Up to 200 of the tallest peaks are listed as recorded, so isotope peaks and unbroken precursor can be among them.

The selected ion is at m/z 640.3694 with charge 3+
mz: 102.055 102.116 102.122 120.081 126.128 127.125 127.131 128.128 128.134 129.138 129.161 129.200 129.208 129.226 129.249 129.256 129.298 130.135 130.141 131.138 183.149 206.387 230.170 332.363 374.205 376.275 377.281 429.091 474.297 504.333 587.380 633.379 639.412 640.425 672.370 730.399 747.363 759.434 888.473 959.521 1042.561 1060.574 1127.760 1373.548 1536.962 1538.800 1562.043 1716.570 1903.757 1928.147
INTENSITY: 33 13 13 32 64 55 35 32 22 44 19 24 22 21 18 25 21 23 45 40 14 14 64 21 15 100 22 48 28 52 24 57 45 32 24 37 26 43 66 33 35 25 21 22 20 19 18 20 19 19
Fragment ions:
ion	m/z
y1	376.275
b6	888.473
cleaved tag	230.170
tag reporter	126.128
y3	633.379
tag reporter	127.125
y2	504.333
tag reporter	130.141
tag reporter	129.138
b5	759.434
tag reporter	131.138
b8-H2O	1042.561
tag reporter	127.131
b7	959.521
Imm-E	102.055
tag reporter	128.128
b2	474.297
b8	1060.574
b3	587.380
tag reporter	130.135
y1 isotope	377.281
tag reporter	128.134
Shortlist: {"(tmt)-IMLGDEATLLEQK(tmt)": "secure, 99%"}
Chemical formula: C79[13C]8H149N17[15N]2O26S | Calculated monoisotopic mass: 1918.0851 Da | Mass error: +0.7 ppm | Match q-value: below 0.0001

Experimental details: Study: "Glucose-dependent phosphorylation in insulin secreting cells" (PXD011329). Species of origin: Rattus norvegicus. The sample: strain: INS-1E; material: cell lysate; medium: Krebs-Ringer bicarbonate HEPES buffer; multiplexed conditions: high glucose 16.7 mM and low glucose 2.5 mM at 5, 30 and 60 min. Enzyme used for proteolysis: trypsin. The spectra were recorded on LTQ Orbitrap Elite.